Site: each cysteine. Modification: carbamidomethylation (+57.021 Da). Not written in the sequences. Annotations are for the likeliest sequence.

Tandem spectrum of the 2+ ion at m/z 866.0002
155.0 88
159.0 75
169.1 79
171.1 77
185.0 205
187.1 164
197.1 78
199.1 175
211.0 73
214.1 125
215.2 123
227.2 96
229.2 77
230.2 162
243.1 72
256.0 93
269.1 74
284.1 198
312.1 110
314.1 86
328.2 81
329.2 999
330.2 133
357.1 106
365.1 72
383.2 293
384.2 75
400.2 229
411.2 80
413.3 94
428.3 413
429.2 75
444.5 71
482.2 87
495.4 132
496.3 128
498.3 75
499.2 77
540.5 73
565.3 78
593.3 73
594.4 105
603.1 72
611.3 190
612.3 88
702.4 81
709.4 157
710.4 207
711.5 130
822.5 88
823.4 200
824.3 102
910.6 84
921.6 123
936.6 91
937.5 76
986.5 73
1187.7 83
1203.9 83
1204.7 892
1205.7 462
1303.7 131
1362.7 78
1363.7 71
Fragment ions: 155.0 -> y1; 269.1 -> y2; 495.4 -> y4; 594.4 -> y5; 709.4 -> y6; 822.5 -> y7; 921.6 -> y8; 1204.7 -> y10; 603.1 -> y10++; 1303.7 -> y11; 702.4 -> y12++; 214.1 -> b2; 329.2 -> b3; 428.3 -> b4; 1187.7 -> y10-NH3; 197.1 -> b2-NH3; 312.1 -> b3-NH3; 411.2 -> b4-NH3; 400.2 -> a4; 499.2 -> a5; 159.0 -> imm. W; 429.2 -> b4 13C; 1205.7 -> y10 13C
Peptide call: VNDVVPWVLDVILNK(+8.01) - firm
Calculated monoisotopic mass: 1729.9858 Da
Precursor error: +0.0 ppm
Bonds covered: 11 of 14
Observed mass: 1729.986 Da
Order not fixed by the main ion series: V1-N2, P6-W7

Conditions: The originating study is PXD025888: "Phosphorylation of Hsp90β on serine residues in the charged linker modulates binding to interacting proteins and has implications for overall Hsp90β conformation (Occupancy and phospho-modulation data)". Material from Homo sapiens was analysed. Which instrument? Orbitrap Fusion. MS2 resolution: low (0.5 m/z tolerance).